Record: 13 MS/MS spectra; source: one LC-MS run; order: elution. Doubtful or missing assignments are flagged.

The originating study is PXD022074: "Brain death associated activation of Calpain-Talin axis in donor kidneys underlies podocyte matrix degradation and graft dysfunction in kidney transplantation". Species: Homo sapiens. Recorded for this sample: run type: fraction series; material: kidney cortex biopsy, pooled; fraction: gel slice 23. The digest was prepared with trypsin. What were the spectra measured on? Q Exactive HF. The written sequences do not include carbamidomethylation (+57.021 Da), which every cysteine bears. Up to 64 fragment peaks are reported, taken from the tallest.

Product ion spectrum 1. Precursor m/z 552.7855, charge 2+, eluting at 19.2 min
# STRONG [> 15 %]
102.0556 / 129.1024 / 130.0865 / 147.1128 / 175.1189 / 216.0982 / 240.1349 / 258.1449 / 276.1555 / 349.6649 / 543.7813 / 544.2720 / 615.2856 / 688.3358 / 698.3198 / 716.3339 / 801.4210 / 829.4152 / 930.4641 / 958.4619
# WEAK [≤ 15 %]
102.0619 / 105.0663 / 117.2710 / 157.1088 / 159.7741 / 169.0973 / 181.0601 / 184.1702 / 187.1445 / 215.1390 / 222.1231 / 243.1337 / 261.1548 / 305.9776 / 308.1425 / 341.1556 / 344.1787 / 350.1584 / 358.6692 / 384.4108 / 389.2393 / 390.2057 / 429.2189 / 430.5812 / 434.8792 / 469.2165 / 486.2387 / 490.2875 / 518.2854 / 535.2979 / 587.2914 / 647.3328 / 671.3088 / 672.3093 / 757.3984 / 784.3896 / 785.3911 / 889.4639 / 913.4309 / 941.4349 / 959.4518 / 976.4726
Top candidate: RASNGETLEK, 0.99
Molecular formula: C44H77N15O18; Calculated monoisotopic mass: 1103.5571 Da; From protein: Migration and invasion enhancer 1 (MIEN1, Q9BRT3)
Fragment ions: 102.0556 E immonium, 129.1024 y1-H2O, 130.0865 y1-NH3, 147.1128 y1, 187.1445 TL-CO internal, 215.1390 TL internal, 243.1337 LE internal, 258.1449 y2-H2O, 276.1555 y2, 308.1425 b6^2, 344.1787 ETL internal, 349.6649 b7-H2O^2, 350.1584 b7-NH3^2, 358.6692 b7^2, 389.2393 y3, 429.2189 b4, 469.2165 b5-NH3, 486.2387 b5, 490.2875 y4, 543.7813 precursor-H2O^2, 544.2720 precursor-NH3^2, 587.2914 a6, 615.2856 b6, 688.3358 a7, 698.3198 b7-H2O, 716.3339 b7, 801.4210 a8, 829.4152 b8, 930.4641 a9, 941.4349 b9-NH3, 958.4619 b9

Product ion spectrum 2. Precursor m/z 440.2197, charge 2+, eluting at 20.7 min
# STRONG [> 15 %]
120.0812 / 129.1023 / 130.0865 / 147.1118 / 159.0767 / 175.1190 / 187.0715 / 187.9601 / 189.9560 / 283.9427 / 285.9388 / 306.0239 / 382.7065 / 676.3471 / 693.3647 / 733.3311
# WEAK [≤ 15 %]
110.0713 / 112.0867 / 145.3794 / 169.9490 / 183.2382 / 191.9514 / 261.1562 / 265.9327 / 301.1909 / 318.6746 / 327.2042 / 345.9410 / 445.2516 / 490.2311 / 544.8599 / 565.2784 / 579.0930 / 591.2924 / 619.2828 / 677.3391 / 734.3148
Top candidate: DAFRENK, 0.95
Molecular formula: C37H58N12O13; Calculated monoisotopic mass: 878.4246 Da; From protein: LYR motif-containing protein 4 (LYRM4, Q9HD34)
Fragment ions: 112.0867 R-NH3 immonium, 120.0812 F immonium, 129.1023 y1-H2O, 130.0865 y1-NH3, 147.1118 y1, 159.0767 a2, 187.0715 b2, 261.1562 y2, 382.7065 y6^2, 490.2311 b4, 591.2924 a5, 619.2828 b5, 676.3471 y5-NH3, 693.3647 y5, 733.3311 b6

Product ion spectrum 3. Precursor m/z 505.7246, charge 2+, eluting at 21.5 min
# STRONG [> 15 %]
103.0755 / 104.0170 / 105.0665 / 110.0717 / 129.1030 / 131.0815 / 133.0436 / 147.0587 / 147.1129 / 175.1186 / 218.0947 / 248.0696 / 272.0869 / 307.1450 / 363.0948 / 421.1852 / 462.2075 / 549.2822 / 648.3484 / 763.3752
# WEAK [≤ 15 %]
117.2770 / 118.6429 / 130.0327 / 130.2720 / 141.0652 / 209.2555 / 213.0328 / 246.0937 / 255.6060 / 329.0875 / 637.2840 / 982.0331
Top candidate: SCDVKMDR, 0.99
Molecular formula: C38H67N13O15S2; Calculated monoisotopic mass: 1009.4321 Da; From protein: Transcription elongation factor 1 homolog (ELOF1, P60002)
Fragment ions: 133.0436 C(cam) immonium, 175.1186 y1, 248.0696 b2, 363.0948 b3, 421.1852 y3, 462.2075 y7^2, 549.2822 y4, 648.3484 y5, 763.3752 y6

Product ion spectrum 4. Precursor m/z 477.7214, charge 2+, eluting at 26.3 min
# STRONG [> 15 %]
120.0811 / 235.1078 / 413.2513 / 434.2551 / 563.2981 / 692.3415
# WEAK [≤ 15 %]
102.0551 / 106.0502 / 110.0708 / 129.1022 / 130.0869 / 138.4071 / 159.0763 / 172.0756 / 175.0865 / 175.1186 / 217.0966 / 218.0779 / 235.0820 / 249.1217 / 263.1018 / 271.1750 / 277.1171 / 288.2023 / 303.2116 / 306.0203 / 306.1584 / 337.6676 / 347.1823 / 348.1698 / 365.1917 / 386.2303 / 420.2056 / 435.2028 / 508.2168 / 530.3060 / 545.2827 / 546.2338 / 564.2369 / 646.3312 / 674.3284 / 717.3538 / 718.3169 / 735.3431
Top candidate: DFEEMRK, 0.90
Molecular formula: C40H63N11O14S; Calculated monoisotopic mass: 953.4277 Da; From protein: Cytochrome c oxidase subunit 6C (COX6C, P09669)
Fragment ions: 102.0551 E immonium, 120.0811 F immonium, 129.1022 y1-H2O, 130.0869 y1-NH3, 235.1078 a2, 249.1217 FE-CO internal, 263.1018 b2, 277.1171 FE internal, 303.2116 y2, 337.6676 y5-H2O^2, 420.2056 y6^2, 434.2551 y3, 545.2827 y4-H2O, 546.2338 EEMR internal, 563.2981 y4, 674.3284 y5-H2O, 692.3415 y5

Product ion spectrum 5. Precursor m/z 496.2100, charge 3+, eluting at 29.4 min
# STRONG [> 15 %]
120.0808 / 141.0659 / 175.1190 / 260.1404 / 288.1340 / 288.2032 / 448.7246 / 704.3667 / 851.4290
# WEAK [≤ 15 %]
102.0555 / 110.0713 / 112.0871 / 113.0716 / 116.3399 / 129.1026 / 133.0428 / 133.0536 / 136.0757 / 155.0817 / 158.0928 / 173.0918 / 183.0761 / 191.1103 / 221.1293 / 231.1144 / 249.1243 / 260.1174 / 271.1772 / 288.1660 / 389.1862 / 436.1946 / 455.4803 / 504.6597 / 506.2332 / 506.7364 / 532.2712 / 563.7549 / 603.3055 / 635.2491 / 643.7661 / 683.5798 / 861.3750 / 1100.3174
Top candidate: EACDDYRLCER, 0.85 / anything else, 0.15
Molecular formula: C58H91N19O23S2; Calculated monoisotopic mass: 1485.5977 Da; From protein: Matrix Gla protein (MGP, P08493)
Fragment ions: 102.0555 a1, 112.0871 R-NH3 immonium, 133.0428 C(cam) immonium, 136.0757 Y immonium, 158.0928 y1-NH3, 173.0918 a2, 175.1190 y1, 183.0761 b2-H2O, 448.7246 y6^2, 506.2332 y7^2, 506.7364 y7^2 iso1, 563.7549 y8^2, 635.2491 y9-NH3^2, 643.7661 y9^2

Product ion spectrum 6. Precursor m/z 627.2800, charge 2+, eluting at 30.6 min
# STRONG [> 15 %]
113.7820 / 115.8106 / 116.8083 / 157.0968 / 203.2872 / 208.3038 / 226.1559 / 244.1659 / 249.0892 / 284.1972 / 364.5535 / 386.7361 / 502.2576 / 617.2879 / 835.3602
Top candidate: M[Oxidation]TGLSMDGGGSPK, 0.90
Molecular formula: C49H84N14O20S2; Calculated monoisotopic mass: 1252.5428 Da; From protein: Sodium/potassium-transporting ATPase subunit gamma (FXYD2, P54710)
Fragment ions: 226.1559 y2-H2O, 244.1659 y2, 249.0892 b2, 502.2576 y6, 617.2879 y7, 835.3602 y9

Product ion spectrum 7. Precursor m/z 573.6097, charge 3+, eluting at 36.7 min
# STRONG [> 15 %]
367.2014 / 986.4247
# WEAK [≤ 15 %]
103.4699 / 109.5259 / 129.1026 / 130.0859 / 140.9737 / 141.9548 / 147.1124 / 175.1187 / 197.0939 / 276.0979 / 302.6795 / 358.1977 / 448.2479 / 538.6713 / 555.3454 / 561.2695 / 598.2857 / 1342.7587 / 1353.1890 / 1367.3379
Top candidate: unknown

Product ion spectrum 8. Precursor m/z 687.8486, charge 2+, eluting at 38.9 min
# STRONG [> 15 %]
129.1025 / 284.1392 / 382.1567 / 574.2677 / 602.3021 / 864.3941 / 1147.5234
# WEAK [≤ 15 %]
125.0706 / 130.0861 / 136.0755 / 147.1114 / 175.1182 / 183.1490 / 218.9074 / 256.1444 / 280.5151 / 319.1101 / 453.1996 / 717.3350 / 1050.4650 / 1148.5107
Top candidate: KVPWFDQQNGR, 0.99
Molecular formula: C62H91N19O17; Calculated monoisotopic mass: 1373.6840 Da; From protein: Histone H1.10 (H1-10, Q92522)
Fragment ions: 175.1182 y1, 256.1444 PW-CO internal, 284.1392 PW internal, 574.2677 y9^2, 602.3021 y5, 717.3350 y6, 864.3941 y7, 1050.4650 y8, 1147.5234 y9

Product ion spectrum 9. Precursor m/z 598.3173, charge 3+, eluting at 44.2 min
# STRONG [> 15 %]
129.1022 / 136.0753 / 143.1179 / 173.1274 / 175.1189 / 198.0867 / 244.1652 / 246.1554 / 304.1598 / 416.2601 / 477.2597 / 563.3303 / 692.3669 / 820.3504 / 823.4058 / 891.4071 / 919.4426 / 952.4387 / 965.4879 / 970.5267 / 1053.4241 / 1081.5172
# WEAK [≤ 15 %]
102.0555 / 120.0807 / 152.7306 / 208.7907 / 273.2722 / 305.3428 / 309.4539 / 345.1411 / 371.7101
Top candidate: RKLVSQEEMEFIQR, 0.99
Molecular formula: C77H129N23O24S; Calculated monoisotopic mass: 1791.9302 Da; From protein: Alpha-ketoglutarate dehydrogenase component 4 (KGD4, P82909)
Fragment ions: 102.0555 E immonium, 120.0807 F immonium, 175.1189 y1, 345.1411 SQE internal, 416.2601 y3, 477.2597 b8-NH3^2, 563.3303 y4, 692.3669 y5, 823.4058 y6, 952.4387 y7, 970.5267 b8, 1081.5172 y8

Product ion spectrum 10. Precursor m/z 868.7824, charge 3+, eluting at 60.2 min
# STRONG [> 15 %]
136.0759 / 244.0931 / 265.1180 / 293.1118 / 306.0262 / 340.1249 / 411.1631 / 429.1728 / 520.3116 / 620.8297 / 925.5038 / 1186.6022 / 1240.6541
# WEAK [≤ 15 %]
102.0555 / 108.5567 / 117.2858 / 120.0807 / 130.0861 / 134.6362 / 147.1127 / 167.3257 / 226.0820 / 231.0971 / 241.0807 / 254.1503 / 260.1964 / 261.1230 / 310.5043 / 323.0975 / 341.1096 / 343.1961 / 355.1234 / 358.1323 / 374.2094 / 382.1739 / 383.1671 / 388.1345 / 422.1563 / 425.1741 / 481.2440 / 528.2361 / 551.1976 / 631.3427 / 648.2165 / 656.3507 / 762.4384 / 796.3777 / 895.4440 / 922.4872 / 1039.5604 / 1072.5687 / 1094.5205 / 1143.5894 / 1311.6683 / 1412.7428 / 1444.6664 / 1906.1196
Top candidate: ENNAVYAFLGLTAPPGSKEAEVQAK, 0.90
Molecular formula: C116H182N30O38; Calculated monoisotopic mass: 2603.3231 Da; From protein: Adapter SH3BGRL (SH3BGRL, O75368)
Fragment ions: 102.0555 a1, 120.0807 F immonium, 130.0861 y1-NH3, 136.0759 Y immonium, 147.1127 y1, 226.0820 b2-H2O, 244.0931 b2, 340.1249 b3-H2O, 341.1096 b3-NH3, 343.1961 GLTA internal, 358.1323 b3, 382.1739 YAF internal, 411.1631 b4-H2O, 429.1728 b4, 481.2440 VYAF internal, 528.2361 b5, 620.8297 y12^2, 656.3507 y13^2, 1143.5894 y11, 1240.6541 y12, 1311.6683 y13, 1412.7428 y14

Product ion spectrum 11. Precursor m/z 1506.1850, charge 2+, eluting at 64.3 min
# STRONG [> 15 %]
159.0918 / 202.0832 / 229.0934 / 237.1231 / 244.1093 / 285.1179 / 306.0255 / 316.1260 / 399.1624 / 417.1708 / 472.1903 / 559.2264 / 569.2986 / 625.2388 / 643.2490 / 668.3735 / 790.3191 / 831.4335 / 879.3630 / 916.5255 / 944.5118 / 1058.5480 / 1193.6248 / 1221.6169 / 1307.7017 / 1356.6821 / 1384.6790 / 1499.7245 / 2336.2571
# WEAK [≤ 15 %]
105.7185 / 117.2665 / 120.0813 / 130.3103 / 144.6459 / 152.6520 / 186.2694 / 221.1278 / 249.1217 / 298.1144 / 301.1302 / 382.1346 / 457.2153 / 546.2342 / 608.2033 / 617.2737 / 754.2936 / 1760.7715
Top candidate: ISPDRVYINYYDM[Oxidation]NAANVGWNNSTFA, 0.90
Molecular formula: C134H191N35O43S; Calculated monoisotopic mass: 3010.3556 Da; From protein: Macrophage migration inhibitory factor (MIF, P14174)
Fragment ions: 120.0813 F immonium, 159.0918 W immonium, 221.1278 TF-CO internal, 229.0934 NN internal, 237.1231 y2, 249.1217 TF internal, 417.1708 NNST internal, 457.2153 NVGW internal, 472.1903 GWNN internal, 569.2986 b5, 668.3735 b6, 831.4335 b7, 879.3630 y8-NH3, 944.5118 b8, 1058.5480 b9, 1193.6248 a10, 1221.6169 b10, 1356.6821 a11, 1384.6790 b11, 1499.7245 b12, 1760.7715 b14

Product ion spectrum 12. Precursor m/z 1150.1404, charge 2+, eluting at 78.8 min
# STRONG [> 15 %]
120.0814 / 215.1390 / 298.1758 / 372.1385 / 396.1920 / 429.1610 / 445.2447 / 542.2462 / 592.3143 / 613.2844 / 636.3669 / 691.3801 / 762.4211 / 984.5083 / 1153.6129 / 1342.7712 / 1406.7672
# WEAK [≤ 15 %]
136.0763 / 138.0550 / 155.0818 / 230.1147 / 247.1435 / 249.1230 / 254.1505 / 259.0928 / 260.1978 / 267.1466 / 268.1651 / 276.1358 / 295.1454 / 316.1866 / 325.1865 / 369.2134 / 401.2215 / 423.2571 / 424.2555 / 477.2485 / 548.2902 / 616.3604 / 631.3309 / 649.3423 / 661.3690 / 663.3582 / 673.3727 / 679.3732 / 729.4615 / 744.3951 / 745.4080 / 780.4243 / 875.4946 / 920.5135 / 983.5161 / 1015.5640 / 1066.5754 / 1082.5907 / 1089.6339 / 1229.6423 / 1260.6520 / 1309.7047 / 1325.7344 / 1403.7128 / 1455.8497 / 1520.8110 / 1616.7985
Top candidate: TLTFFVALPGVAVSM[Oxidation]LNVYLK, 0.99
Molecular formula: C110H175N23O28S; Calculated monoisotopic mass: 2298.2698 Da; From protein: Cytochrome c oxidase subunit 6A1, mitochondrial (COX6A1, P12074)
Fragment ions: 120.0814 F immonium, 136.0763 Y immonium, 215.1390 b2, 254.1505 PGV internal, 260.1978 y2, 268.1651 LPG internal, 298.1758 b3-H2O, 316.1866 b3, 325.1865 PGVA internal, 396.1920 TFF internal, 423.2571 y3, 424.2555 PGVAV internal, 445.2447 b4-H2O, 592.3143 b5-H2O, 636.3669 y5, 691.3801 b6-H2O, 762.4211 b7-H2O, 780.4243 b7, 875.4946 b8-H2O, 983.5161 y8, 1082.5907 y9, 1153.6129 y10, 1309.7047 y12, 1342.7712 y13-CH4SO, 1406.7672 y13, 1455.8497 y14-CH4SO

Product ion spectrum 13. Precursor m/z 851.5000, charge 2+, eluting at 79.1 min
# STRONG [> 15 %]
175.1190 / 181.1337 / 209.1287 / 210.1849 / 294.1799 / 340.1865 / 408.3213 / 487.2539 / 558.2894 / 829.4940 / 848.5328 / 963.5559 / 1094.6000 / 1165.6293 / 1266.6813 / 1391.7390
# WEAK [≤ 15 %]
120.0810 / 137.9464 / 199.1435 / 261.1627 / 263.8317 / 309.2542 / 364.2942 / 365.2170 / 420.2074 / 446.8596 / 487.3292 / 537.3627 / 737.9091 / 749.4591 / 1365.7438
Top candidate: no confident match